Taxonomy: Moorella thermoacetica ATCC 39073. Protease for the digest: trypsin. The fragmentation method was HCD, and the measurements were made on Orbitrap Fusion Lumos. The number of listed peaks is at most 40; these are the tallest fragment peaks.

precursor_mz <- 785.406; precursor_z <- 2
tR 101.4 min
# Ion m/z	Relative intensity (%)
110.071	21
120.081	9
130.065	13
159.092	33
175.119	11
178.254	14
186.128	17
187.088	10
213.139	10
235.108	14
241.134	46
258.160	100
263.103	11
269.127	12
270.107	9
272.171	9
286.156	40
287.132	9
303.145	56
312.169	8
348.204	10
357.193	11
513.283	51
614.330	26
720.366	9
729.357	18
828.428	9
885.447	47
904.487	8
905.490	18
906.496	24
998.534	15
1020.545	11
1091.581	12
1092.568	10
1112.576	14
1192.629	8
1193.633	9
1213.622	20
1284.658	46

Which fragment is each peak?
| m/z | ion |
|---|---|
| 110.07 | Imm-H |
| 120.08 | Imm-F |
| 159.09 | Imm-W |
| 258.16 | a2 |
| 286.16 | b2 |
| 303.15 | y2 |
| 348.20 | internal PLH |
| 357.19 | b3 |
| 513.28 | y4 |
| 614.33 | y5 |
| 729.36 | y6 |
| 828.43 | y7 |
| 885.45 | y8 |
| 998.53 | y9 |
| 1112.58 | y10 |
| 1213.62 | y11 |
| 1284.66 | y12 |

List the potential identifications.
WVATNLGVDTPLHF [high]

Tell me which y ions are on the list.
y2, y4, y5, y6, y7, y8, y9, y10, y11 and y12.

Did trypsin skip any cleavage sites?
None.

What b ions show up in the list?
b2 and b3.